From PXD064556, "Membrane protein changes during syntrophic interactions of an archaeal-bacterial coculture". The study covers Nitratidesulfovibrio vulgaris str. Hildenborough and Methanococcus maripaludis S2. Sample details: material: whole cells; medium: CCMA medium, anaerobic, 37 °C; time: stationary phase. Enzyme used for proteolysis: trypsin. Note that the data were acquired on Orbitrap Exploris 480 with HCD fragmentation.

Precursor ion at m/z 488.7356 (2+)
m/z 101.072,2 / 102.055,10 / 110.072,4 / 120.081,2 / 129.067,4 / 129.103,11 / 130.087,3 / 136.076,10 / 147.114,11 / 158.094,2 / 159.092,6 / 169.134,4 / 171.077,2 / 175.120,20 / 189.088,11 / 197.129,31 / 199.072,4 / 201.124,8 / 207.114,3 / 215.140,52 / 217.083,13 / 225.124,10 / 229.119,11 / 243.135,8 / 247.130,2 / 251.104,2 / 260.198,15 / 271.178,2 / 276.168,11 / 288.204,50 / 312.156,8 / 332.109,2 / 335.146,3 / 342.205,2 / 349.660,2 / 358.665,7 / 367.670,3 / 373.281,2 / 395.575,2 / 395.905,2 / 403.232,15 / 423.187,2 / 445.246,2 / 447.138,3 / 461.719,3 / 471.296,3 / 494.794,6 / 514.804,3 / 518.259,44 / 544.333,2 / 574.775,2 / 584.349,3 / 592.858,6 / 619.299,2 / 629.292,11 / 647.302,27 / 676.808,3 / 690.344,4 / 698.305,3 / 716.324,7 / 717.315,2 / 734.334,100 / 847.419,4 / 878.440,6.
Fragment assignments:
| m/z | ion |
|---|---|
| 175.12 | y1 +R |
| 288.20 | y2 +L |
| 403.23 | y3 +D |
| 518.26 | y4 +D |
| 647.30 | y5 +E |
| 734.33 | y6 +S |
| 367.67 | y6^2 |
| 847.42 | y7 +L |
| 243.14 | b2 +EL |
| 158.09 | y1-NH3 |
| 271.18 | y2-NH3 |
| 629.29 | y5-H2O |
| 716.32 | y6-H2O |
| 358.67 | y6-H2O^2 |
| 225.12 | b2-H2O |
| 312.16 | b3-H2O |
| 102.06 | a1 |
| 215.14 | a2 |
| 189.09 | internal-SE-CO |
| 199.07 | internal-SE-H2O |
| 201.12 | internal-LS |
| 217.08 | internal-SE |
| 229.12 | internal-DL |
| 332.11 | internal-SED |
| 447.14 | internal-SEDD |
Potential peptides:
1) ELSEDDLR, probability 99%
Chemical formula: C39H65N11O18; Calculated monoisotopic mass: 975.4509 Da; Precursor mass error: +5.9 ppm; Protein's organism: Nitratidesulfovibrio vulgaris; Order not shown by the fragments: none